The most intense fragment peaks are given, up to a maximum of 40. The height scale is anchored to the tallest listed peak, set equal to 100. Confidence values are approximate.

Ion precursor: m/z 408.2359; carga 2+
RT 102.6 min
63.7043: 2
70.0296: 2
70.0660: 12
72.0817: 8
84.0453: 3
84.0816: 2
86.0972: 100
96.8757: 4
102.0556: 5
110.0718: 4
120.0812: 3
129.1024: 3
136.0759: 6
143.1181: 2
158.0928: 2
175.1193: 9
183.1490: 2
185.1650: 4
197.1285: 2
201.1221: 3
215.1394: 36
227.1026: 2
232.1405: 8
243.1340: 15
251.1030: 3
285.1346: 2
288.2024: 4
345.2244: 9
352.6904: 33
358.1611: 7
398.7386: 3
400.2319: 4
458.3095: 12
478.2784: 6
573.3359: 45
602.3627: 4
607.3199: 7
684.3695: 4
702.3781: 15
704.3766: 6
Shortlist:
1) LEDLIGR [98%]
Modifications: none; Formula: C35H62N10O12; Precursor mass error: +2.9 ppm; Cleavages seen: 6 of 6; Observed mass: 814.457 Da; Order not fixed by the main ion series: none
Annotation:
84.0453,imm E-H2O
86.0972,imm L/I
102.0556,imm E
158.0928,y1-NH3
175.1193,y1
215.1394,a2
232.1405,y2
243.1340,b2
345.2244,y3
358.1611,b3
458.3095,y4
573.3359,y5
684.3695,y6-H2O
702.3781,y6

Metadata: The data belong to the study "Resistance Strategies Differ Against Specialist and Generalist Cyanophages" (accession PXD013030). Proteins extracted in 2% SDC with sonication, reduced, alkylated and digested twice with trypsin, desalted on C18 tips; label-free reverse-phase nanoLC (180 min gradient) on a Q Exactive Plus, positive mode, top-10 HCD. The proteins underwent trypsin digestion. Fragmentation was carried out by HCD.